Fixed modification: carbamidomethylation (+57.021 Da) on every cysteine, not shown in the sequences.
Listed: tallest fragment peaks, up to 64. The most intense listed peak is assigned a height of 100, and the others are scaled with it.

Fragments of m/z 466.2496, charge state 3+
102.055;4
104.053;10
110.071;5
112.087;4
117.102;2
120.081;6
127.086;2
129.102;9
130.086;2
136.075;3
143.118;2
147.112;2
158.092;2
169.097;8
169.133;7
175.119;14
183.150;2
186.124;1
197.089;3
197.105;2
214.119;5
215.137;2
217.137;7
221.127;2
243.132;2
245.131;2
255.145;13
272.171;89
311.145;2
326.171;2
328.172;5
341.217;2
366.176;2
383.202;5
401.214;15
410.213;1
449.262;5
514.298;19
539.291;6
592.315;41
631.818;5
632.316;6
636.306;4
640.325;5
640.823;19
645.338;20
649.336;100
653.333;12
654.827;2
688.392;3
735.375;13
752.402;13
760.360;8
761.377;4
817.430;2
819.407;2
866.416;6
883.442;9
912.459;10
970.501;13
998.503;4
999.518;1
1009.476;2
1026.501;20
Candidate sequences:
1. VNGRPLDMIEPR	99%
Mods: none
Chemical formula: C59H101N19O18S
Calculated monoisotopic mass: 1395.7293 Da
Mass error: -1.6 ppm
Intensity explained: 75%
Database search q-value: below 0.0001
Protein: Small ribosomal subunit protein uS9 (NEZAVI_LOCUS3008, A0A9P0H215)
Residues: 40-51
Protein's organism: Nezara viridula
Neutral mass: 1395.727 Da
Order taken from the database: G3-R4, P5-L6
Assignments: [(175.119, "y1"), (272.171, "y2"), (401.214, "y3"), (514.298, "y4"), (645.338, "y5"), (760.360, "y6"), (970.501, "y8"), (592.315, "y10++"), (649.336, "y11++"), (214.119, "b2"), (752.402, "b7"), (883.442, "b8"), (158.092, "y1-NH3"), (255.145, "y2-NH3"), (383.202, "y3-H2O"), (640.325, "y11-H2O++"), (640.823, "y11-NH3++"), (197.089, "b2-NH3"), (410.213, "b4-NH3"), (735.375, "b7-NH3"), (866.416, "b8-NH3"), (186.124, "a2"), (215.137, "internal-IE-CO"), (217.137, "internal-MI-CO"), (243.132, "internal-IE"), (245.131, "internal-MI"), (326.171, "internal-PLD"), (328.172, "internal-NGR"), (102.055, "Imm-E"), (104.053, "Imm-M"), (112.087, "Imm-R-NH3")]

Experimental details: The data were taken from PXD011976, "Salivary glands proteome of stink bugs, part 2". The material is from Nezara viridula. The sample: material: salivary glands; sex and stage: mature female; extract: soluble protein extract, trypsin digest. Digest: trypsin. Instrument used: Q Exactive Plus.